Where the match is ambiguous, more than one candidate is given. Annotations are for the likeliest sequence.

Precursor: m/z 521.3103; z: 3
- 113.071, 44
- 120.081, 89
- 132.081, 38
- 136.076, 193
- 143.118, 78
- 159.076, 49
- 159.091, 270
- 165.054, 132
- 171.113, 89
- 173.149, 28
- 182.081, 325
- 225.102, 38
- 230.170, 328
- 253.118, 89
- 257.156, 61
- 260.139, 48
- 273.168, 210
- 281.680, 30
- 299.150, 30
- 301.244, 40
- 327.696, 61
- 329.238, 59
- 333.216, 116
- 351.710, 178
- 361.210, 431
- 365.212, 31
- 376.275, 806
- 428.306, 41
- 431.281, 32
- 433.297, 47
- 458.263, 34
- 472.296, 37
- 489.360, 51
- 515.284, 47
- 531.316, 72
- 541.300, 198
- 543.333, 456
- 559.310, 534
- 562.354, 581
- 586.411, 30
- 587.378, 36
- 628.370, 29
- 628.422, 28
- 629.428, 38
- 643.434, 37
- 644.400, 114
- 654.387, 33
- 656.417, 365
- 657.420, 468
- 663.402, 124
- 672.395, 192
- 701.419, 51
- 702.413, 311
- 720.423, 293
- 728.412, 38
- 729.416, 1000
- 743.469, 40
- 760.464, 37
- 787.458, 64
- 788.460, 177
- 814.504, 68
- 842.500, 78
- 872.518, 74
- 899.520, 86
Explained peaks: 376.275 -> y1 +K(+229.16) | 562.354 -> y2 +W | 281.680 -> y2 2+ | 663.402 -> y3 +T | 720.423 -> y4 +G | 361.210 -> b1 +(+229.16)-M | 458.263 -> b2 +P | 559.310 -> b3 +T | 672.395 -> b4 +L | 729.416 -> b5 +G | 842.500 -> b6 +L | 899.520 -> b7 +G | 273.168 -> y2-NH3 2+ | 702.413 -> y4-H2O | 351.710 -> y4-H2O 2+ | 872.518 -> y6-H2O | 541.300 -> b3-H2O | 654.387 -> b4-H2O | 333.216 -> a1 | 531.316 -> a3 | 644.400 -> a4 | 701.419 -> a5 | 814.504 -> a6 | 143.118 -> int LG-CO | 159.076 -> int GT | 171.113 -> int LG | 159.091 -> immonium W | 230.170 -> whole tag
Putative peptide: (+229.16)-MPTLGLGTWK(+229.16), 99%
Modifications: a TMT 6/10/11-plex tag on the N-terminus and a TMT 6/10/11-plex tag on K10
Chemical formula: C67[13C]8H122N14[15N]2O17S
Monoisotopic mass: 1560.9104 Da
Cleavages seen: 9 of 9
Neutral mass: 1560.909 Da
Stretches of unproven order: none

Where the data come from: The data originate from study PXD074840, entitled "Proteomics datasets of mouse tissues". Sample origin: Mus musculus. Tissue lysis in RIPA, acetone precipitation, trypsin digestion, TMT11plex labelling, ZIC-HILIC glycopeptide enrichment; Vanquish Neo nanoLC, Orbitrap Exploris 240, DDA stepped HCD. Experimental condition: strain: C57BL/6N; sex: male and female mixed in TMT set. Protease used: trypsin. Mass spectrometer: Orbitrap Exploris 240. Fragmentation method: HCD.